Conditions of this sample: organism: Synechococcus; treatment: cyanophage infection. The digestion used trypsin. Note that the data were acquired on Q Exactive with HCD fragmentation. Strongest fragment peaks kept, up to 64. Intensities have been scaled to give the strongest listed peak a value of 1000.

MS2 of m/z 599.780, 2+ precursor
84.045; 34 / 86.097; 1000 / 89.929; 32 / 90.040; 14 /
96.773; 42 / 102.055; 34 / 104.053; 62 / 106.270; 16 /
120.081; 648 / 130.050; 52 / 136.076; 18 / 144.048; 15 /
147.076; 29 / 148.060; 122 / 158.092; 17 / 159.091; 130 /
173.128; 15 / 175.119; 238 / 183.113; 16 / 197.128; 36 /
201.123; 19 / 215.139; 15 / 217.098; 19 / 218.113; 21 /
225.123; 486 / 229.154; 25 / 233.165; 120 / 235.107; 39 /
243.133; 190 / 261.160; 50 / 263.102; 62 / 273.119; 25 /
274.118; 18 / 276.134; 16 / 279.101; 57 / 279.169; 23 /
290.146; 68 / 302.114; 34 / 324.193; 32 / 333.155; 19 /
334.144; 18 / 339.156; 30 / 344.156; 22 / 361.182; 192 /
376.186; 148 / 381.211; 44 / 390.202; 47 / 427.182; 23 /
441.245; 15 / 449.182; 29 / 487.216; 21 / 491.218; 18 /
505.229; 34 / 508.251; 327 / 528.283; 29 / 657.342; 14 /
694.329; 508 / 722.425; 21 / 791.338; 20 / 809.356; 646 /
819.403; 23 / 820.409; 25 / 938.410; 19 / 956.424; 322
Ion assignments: 86.097 [immonium L/I] | 102.055 [a1] | 120.081 [immonium F] | 130.050 [b1] | 158.092 [y1-NH3] | 159.091 [immonium W] | 175.119 [y1] | 215.139 [a2] | 225.123 [b2-H2O] | 233.165 [internal-LF-CO] | 235.107 [internal-FD-CO] | 243.133 [b2] | 261.160 [internal-LF] | 263.102 [internal-FD] | 273.119 [y2-NH3] | 274.118 [internal-DW-CO] | 290.146 [y2] | 302.114 [internal-DW] | 339.156 [y5-NH3 2+] | 344.156 [y3-NH3] | 361.182 [y3] | 376.186 [internal-LFD] | 390.202 [b3] | 449.182 [internal-FDW] | 487.216 [b4-H2O] | 505.229 [b4] | 508.251 [y4] | 694.329 [y5] | 809.356 [y6] | 938.410 [y7-H2O] | 956.424 [y7]
Suggested sequence: [Acetyl]-SLFDWFADR (confident)
Calculated monoisotopic mass: 1197.5455 Da | Bond coverage: 8 of 8 | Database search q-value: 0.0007